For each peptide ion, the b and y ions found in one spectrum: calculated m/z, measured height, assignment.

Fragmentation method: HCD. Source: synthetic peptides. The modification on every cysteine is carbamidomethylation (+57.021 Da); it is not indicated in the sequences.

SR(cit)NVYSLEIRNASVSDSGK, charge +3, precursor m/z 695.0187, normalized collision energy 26
<peaks>
mz[813.410] = 1000 (y15++)
mz[919.966] = 830 (y17++)
mz[731.878] = 380 (y14++)
mz[862.944] = 240 (y16++)
mz[245.124] = 150 (b2+)
mz[688.362] = 90 (y13++)
mz[359.167] = 80 (b3+)
mz[458.236] = 80 (b4+)
mz[631.820] = 70 (y12++)
mz[567.299] = 50 (y11++)
mz[291.166] = 40 (y3+)
mz[510.757] = 30 (y10++)
mz[679.326] = 30 (y7+)
mz[493.225] = 20 (y5+)
mz[864.406] = 10 (y9+)
</peaks>

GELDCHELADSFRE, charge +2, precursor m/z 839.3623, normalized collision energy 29
<peaks>
mz[538.262] = 1000 (y4+)
mz[632.275] = 950 (y10++)
mz[746.330] = 950 (y12++)
mz[966.453] = 940 (y8+)
mz[837.410] = 860 (y7+)
mz[724.326] = 720 (y6+)
mz[1103.512] = 660 (y9+)
mz[841.315] = 620 (b7+)
mz[653.289] = 490 (y5+)
mz[1140.463] = 480 (b10+)
mz[552.259] = 450 (y9++)
mz[689.788] = 450 (y11++)
mz[712.272] = 400 (b6+)
mz[954.399] = 400 (b8+)
mz[1263.542] = 310 (y10+)
mz[187.071] = 290 (b2+)
mz[765.836] = 260 (b13++)
mz[1378.569] = 240 (y11+)
mz[1025.436] = 220 (b9+)
mz[415.182] = 170 (b4+)
mz[810.852] = 110 (y13++)
mz[300.155] = 100 (b3+)
mz[451.230] = 70 (y3+)
mz[1491.653] = 70 (y12+)
mz[304.162] = 60 (y2+)
mz[575.213] = 60 (b5+)
</peaks>

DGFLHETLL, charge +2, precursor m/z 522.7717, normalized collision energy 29
<peaks>
mz[132.102] = 1000 (y1+)
mz[800.357] = 740 (b7+)
mz[913.441] = 400 (b8+)
mz[699.310] = 240 (b6+)
mz[245.186] = 150 (y2+)
mz[400.682] = 60 (b7++)
mz[570.267] = 60 (b5+)
mz[320.124] = 50 (b3+)
</peaks>